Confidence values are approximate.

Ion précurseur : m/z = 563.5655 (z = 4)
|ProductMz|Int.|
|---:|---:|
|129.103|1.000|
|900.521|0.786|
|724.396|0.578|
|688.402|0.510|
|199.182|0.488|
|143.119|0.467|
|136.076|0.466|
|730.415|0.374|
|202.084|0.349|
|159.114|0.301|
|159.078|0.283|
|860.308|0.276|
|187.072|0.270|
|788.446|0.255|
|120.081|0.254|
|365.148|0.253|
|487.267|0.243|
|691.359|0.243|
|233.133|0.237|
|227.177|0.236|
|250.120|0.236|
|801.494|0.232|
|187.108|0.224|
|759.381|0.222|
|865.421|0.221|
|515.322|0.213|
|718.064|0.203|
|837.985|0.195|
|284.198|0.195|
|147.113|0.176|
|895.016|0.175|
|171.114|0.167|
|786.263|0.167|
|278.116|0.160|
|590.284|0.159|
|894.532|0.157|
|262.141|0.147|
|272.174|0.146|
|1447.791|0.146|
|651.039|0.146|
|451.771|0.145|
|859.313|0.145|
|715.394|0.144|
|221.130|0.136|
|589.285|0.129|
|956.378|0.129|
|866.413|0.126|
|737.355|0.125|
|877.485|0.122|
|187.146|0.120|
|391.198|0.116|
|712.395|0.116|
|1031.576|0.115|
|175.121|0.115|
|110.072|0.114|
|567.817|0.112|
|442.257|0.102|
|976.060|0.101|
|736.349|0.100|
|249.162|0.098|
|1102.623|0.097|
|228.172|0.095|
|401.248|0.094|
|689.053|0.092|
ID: VSNYIVKPFTAETLGQKIDK
Estimated probability: 99%
Also possible: none close
Calculated monoisotopic mass: 2250.2260 Da
Matched intensity: 44%
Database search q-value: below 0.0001
Protein: Response regulator (C3Y92_11525, A0A4P6HM72)
Position in protein: 104-123
Observed mass: 2250.233 Da
Fragment assignments:
147.113 → y1
262.141 → y2
688.402 → y6
801.494 → y7
401.248 → y7^2+
451.771 → y8^2+
1031.576 → y9
1102.623 → y10
1447.791 → y13
724.396 → y13^2+
788.446 → y14^2+
837.985 → y15^2+
894.532 → y16^2+
976.060 → y17^2+
651.039 → y17^3+
689.053 → y18^3+
718.064 → y19^3+
187.108 → b2
129.103 → y1-18
715.394 → y13-18^2+
442.257 → b8-18^2+
159.114 → a2
365.148 → int SNY
391.198 → int NYI
120.081 → immonium F
136.076 → immonium Y

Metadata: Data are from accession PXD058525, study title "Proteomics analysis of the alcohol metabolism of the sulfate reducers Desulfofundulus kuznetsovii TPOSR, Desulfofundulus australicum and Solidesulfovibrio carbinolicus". Recorded for this sample: material: cells; genotype: wild type; treatment: electron donor: methanol; dose: 20 mM; medium: sulfate basal medium with cobalt and vitamin B12; time: mid-exponential phase. Digestion protease: trypsin. Spectra from Orbitrap Exploris 480, fragmentation method HCD.